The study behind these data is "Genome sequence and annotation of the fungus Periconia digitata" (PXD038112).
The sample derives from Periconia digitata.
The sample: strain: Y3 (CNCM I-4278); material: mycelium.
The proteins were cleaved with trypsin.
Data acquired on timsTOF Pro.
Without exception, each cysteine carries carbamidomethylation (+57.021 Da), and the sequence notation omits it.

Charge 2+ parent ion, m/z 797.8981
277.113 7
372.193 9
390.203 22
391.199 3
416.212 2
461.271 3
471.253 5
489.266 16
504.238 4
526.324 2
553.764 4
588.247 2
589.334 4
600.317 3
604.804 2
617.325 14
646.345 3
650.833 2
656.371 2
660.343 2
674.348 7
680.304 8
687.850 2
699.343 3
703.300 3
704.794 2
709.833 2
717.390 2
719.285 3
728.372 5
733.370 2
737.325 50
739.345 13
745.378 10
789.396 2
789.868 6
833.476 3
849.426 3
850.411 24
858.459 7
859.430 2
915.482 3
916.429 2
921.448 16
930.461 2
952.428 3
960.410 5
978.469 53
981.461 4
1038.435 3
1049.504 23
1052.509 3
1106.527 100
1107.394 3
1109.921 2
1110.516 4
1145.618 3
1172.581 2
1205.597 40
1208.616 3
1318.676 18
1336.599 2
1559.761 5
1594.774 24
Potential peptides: {"EFLVGAGAIGCEMLK": 0.99}
PTMs: only the fixed ones | Formula: C70H115N17O21S2 | Cleavages seen: 10 of 14 | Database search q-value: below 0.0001 | Protein: Ubiquitin-activating enzyme E1 1 (PDIGIT_LOCUS1867, A0A9W4U4U1) | Observed mass: 1593.782 Da
Peak labels: 277.11 is b2, 372.19 is b3-H2O, 390.20 is b3, 461.27 is a4, 471.25 is b4-H2O, 489.27 is b4, 553.76 is y11^2, 589.33 is a6, 617.33 is b6, 650.83 is y13-H2O^2, 674.35 is b7, 680.30 is y5, 717.39 is a8, 733.37 is y14^2, 737.33 is y6, 745.38 is b8, 850.41 is y7, 858.46 is b9, 915.48 is b10, 921.45 is y8, 978.47 is y9, 1049.50 is y10, 1106.53 is y11, 1205.60 is y12, 1318.68 is y13